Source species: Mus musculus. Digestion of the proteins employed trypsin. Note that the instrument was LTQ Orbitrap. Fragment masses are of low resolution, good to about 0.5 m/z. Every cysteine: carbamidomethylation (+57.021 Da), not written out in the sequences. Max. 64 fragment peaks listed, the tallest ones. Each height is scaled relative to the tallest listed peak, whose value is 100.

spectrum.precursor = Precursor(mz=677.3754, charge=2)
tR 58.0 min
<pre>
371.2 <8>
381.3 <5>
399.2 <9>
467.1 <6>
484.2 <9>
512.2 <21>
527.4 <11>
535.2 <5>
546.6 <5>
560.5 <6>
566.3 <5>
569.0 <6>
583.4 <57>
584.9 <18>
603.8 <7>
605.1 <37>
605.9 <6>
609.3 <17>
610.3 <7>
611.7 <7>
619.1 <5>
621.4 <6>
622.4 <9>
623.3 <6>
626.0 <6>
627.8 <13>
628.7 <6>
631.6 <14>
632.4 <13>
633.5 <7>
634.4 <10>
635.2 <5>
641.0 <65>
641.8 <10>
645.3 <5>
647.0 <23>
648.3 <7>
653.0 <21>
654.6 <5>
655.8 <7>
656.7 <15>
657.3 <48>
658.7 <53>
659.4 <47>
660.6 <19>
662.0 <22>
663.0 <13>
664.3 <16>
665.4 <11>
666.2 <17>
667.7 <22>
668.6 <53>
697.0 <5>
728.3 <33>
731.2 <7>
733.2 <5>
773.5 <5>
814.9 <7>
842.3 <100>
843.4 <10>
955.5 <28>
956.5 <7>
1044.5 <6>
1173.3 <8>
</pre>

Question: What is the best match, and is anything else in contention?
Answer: MGPLINAPHLER(+6)
Reliability: 0.99

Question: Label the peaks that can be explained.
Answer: y5 at 657.3 | y6 at 728.3 | y7 at 842.3 | y8 at 955.5 | y10^2+ at 583.4 | b4 at 399.2 | b5 at 512.2 | b10 at 1044.5 | b4-H2O at 381.3 | b6-NH3 at 609.3 | a4 at 371.2 | a5 at 484.2 | p-H2O^2+ at 668.6 | b6-NH3 13C at 610.3 | y7 13C at 843.4 | y8 13C at 956.5

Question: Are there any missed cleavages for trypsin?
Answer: There are none.

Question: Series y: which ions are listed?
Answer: y5, y6, y7, y8 and y10.